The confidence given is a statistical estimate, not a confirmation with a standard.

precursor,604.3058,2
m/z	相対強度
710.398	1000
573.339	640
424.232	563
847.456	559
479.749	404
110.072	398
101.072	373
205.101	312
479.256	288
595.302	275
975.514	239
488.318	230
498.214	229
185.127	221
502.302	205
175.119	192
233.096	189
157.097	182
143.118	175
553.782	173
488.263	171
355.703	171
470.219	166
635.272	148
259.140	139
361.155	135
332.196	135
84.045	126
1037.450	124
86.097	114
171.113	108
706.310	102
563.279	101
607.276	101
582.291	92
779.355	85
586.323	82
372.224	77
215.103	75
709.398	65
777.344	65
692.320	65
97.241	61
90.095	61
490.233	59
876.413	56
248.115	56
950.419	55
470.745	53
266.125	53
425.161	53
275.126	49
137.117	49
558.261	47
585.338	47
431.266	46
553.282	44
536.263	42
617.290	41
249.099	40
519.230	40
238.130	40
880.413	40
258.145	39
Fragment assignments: 185.127 = y1 +R[+10.0083], 332.196 = y2 +F, 431.266 = y3 +V, 502.302 = y4 +A, 573.339 = y5 +A, 710.398 = y6 +H, 355.703 = y6++, 847.456 = y7 +H, 424.232 = y7++, 975.514 = y8 +Q, 488.263 = y8++, 553.782 = y9++ +M, 233.096 = b2 +TM, 361.155 = b3 +Q, 498.214 = b4 +H, 635.272 = b5 +H, 706.310 = b6 +A, 777.344 = b7 +A, 876.413 = b8 +V, 479.749 = y8-NH3++, 205.101 = a2, 470.219 = a4, 607.276 = a5, 595.302 = parent-H2O++, 143.118 = internal AV-CO, 171.113 = internal AV, 238.130 = internal QH-CO, 266.125 = internal QH, 275.126 = internal HH, 84.045 = Q-NH3 immonium, 101.072 = Q immonium, 110.072 = H immonium
Candidates:
  TMQHHAAVFR[+10.0083] (99%)
Bond coverage: 9 of 9; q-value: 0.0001; From protein: Succinate dehydrogenase [ubiquinone] flavoprotein subunit, mitochondrial (SdhA, Q94523); Taxon: Drosophila melanogaster; Observed mass: 1206.597 Da

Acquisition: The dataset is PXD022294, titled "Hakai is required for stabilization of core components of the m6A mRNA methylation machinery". The biological material was derived from Drosophila melanogaster. Sample details: strain: S2R+; material: cells; silac mix: Hakai knockdown (heavy) vs lacZ control knockdown (light), forward. The peptides come from proteins digested with trypsin. The peptide ions were fragmented by HCD; the mass spectrometer was Q Exactive Plus.